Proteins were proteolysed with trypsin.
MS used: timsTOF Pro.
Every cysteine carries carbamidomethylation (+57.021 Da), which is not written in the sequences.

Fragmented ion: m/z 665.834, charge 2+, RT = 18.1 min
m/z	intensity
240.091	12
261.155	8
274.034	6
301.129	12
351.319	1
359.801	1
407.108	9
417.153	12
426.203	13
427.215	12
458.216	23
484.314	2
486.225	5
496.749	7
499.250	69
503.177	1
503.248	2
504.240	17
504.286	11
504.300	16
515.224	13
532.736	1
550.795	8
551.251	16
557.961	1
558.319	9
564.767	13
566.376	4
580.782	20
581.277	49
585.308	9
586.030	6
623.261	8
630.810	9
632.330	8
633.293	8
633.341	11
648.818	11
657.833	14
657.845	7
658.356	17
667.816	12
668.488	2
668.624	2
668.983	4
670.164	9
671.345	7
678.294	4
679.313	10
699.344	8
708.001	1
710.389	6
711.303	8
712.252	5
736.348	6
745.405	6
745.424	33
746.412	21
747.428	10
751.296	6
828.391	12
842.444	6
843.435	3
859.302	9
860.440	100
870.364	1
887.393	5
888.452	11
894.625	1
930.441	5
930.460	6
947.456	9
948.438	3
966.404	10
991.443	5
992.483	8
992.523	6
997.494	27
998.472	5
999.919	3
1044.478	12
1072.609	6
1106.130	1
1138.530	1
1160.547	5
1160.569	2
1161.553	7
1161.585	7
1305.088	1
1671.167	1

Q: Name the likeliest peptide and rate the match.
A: AVYHDLEQSIR (prob. 0.99)

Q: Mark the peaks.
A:
- y5, 632.330
- y6, 745.424
- y7, 860.440
- y8, 997.494
- y8(2+), 499.250
- y9, 1160.569
- y9(2+), 580.782
- b6, 699.344
- b7, 828.391
- y7-H2O, 842.444
- y7-NH3, 843.435
- b10-H2O, 1138.530
- a6, 671.345
- VYHD internal, 515.224

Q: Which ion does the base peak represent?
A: The peak at m/z 860.440 is assigned to y7, which represents the last 7 residues (DLEQSIR), charge 1+.

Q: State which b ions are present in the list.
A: b6 and b7.

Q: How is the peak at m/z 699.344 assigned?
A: mz=699.344; ion=b6; description=the first 6 residues (AVYHDL), charge 1+